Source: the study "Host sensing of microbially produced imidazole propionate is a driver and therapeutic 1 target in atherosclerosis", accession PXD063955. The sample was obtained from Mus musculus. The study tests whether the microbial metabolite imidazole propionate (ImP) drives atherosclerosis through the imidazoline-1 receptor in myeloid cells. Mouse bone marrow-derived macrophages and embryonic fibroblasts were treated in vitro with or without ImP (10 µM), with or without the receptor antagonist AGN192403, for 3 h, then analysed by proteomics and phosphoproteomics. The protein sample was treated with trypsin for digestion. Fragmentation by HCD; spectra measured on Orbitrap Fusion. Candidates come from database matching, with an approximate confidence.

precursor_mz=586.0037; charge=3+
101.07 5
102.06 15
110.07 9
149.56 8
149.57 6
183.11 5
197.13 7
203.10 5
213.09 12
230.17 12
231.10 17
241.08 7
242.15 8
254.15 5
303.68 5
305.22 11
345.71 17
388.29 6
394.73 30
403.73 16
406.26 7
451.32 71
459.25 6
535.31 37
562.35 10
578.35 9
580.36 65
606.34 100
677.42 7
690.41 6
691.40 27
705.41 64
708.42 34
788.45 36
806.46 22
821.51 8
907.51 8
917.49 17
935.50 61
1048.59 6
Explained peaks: 606.34 [b3]; 451.32 [y1]; 580.36 [y2]; 705.41 [b4]; 935.50 [b6]; 535.31 [b2]; 788.45 [b5-H2O]; 708.42 [y3]; 691.40 [y3-NH3]; 806.46 [b5]; 345.71 [y3-H2O^2]; 917.49 [b6-H2O]; 231.10 [TE internal]; 102.06 [immonium E]; 213.09 [TE-H2O internal]; 305.22 [tag ion]; 562.35 [y2-H2O]; 578.35 [a3]; 907.51 [a6]; 242.15 [IQ internal]; 821.51 [y4]; 677.42 [a4]; 406.26 [b1]; 1048.59 [b7]; 690.41 [y3-H2O]; 101.07 [immonium Q]; 203.10 [TE-CO internal]
Match: [+304.2071]-TEAVTEIQEK[+304.2071] (high)
Elemental formula: C64[13C]14H132N14[15N]4O26; Precursor error: -1.1 ppm; Intensity explained: 85%; Cleavages seen: 9 of 9; Source protein: Nucleolar RNA helicase 2 (Ddx21, Q9JIK5); Location: 759-768; Species: Mus musculus; Measured neutral mass: 1754.989 Da; Order not fixed by the main ion series: none